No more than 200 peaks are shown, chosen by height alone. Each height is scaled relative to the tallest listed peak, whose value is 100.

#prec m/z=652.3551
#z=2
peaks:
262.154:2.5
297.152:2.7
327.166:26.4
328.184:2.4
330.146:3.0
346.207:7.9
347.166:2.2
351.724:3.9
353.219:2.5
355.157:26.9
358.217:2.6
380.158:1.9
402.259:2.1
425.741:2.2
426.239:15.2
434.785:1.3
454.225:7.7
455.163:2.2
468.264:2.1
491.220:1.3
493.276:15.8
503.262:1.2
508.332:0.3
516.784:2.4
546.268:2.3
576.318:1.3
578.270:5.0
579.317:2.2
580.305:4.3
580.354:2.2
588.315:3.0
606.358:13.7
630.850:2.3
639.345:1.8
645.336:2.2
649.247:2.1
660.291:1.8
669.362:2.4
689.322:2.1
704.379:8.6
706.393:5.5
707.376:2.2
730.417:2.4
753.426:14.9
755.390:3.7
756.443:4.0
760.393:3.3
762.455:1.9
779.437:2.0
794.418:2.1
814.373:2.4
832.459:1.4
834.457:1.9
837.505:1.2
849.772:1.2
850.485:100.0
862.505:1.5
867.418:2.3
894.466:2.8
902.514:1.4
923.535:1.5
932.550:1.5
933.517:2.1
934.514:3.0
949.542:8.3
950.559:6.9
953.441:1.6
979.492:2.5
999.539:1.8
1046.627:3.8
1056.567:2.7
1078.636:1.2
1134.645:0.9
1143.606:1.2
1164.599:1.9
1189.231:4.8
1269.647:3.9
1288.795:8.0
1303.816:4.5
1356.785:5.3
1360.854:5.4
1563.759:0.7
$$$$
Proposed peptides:
- (-17.03)-QSGVVPFIFQAK [very strong]
Modifications: cyclisation to pyroglutamate on the N-terminus; Theoretical neutral mass: 1302.6972 Da; Explained intensity: 54%; Bond coverage: 6 of 11; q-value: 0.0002
Fragment annotation: y3 = 346.207 | y4 = 493.276 | y5 = 606.358 | y6 = 753.426 | y7 = 850.485 | y7++ = 425.741 | y8 = 949.542 | b4 = 355.157 | b5 = 454.225 | y11-NH3++ = 588.315 | b8-NH3 = 794.418 | a4 = 327.166 | internal-GVVP = 353.219

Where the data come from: The sample originates from Homo sapiens. Enzymatic digestion was performed using trypsin. Instrument of acquisition: timsTOF Pro. Charge deconvolution was applied to those fragments whose charge was readable.